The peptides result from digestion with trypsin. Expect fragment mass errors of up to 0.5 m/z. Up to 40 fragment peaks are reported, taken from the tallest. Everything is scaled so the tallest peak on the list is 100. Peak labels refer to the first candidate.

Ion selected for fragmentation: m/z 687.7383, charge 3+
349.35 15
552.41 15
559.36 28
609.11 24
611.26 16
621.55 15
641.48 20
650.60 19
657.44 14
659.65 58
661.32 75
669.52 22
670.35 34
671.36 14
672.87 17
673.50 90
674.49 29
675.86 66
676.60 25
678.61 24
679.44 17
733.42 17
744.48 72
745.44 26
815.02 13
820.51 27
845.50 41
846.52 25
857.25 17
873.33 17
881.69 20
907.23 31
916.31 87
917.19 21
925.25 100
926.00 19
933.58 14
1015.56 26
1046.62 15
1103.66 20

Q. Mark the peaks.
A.
y3 349.35
y5 559.36
y6 673.50
y7 744.48
y8 845.50
y10 1015.56
y12++ 621.55
y16++ 881.69
y17++ 925.25
b6 657.44
b7 820.51
b8 933.58
b9 1046.62
b10 1103.66
b10++ 552.41
b11++ 609.11
b12++ 659.65
b16++ 857.25
b12-H2O++ 650.60
y6 isotope 674.49
y7 isotope 745.44
y8 isotope 846.52

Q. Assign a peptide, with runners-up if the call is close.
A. VISPIFYIIGLTANPITTK (0.99)

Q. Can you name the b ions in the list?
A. b6, b7, b8, b9, b10, b11, b12 and b16.

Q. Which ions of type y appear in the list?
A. y3, y5, y6, y7, y8, y10, y12, y16 and y17.

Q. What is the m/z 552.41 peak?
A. That's b10++ at m/z 552.41, in other words the first 10 residues (VISPIFYIIG), charge 2+.